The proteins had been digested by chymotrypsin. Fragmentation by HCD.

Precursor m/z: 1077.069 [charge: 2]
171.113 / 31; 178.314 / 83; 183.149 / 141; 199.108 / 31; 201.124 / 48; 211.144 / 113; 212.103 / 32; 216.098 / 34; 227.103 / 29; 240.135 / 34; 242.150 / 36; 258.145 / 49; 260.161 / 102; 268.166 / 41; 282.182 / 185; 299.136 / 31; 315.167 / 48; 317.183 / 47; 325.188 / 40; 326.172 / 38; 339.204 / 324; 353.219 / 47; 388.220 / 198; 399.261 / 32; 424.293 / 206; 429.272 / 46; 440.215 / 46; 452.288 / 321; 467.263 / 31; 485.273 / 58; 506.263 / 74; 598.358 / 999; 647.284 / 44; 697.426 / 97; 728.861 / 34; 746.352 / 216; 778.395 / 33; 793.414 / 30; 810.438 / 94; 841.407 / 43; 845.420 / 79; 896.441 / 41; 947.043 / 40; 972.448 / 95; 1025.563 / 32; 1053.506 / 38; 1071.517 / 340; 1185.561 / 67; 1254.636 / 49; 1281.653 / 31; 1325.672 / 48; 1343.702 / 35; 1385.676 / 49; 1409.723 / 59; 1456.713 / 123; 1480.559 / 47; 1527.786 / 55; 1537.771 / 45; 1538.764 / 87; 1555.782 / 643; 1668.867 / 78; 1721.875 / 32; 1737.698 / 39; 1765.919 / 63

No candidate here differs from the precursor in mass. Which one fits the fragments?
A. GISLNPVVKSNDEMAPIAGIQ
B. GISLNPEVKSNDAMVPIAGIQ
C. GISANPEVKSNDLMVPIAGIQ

Option B: GISLNPEVKSNDAMVPIAGIQ.

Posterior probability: 99%
Peak identities: 260.16 [y2] | 317.18 [y3] | 388.22 [y4] | 598.36 [y6] | 697.43 [y7] | 1343.70 [y13] | 1668.87 [y16] | 171.11 [b2] | 258.15 [b3] | 485.27 [b5] | 810.44 [b8] | 1025.56 [b10] | 1254.64 [b12] | 1325.67 [b13] | 1456.71 [b14] | 728.86 [b14^2+] | 1555.78 [b15] | 778.40 [b15^2+] | 1765.92 [b17] | 242.15 [y2-H2O] | 240.14 [b3-H2O] | 353.22 [b4-H2O] | 467.26 [b5-H2O] | 793.41 [b8-NH3] | 1537.77 [b15-H2O] | 1538.76 [b15-NH3] | 1527.79 [a15] | 183.15 [int PI-CO] | 199.11 [int PE-CO] | 201.12 [int IS] | 211.14 [int PI] | 212.10 [int NP] | 227.10 [int PE] | 282.18 [int PIA] | 315.17 [int SLN] | 325.19 [int LNP] | 326.17 [int PEV] | 339.20 [int PIAG] | 440.22 [int NPEV] | 452.29 [int PIAGI]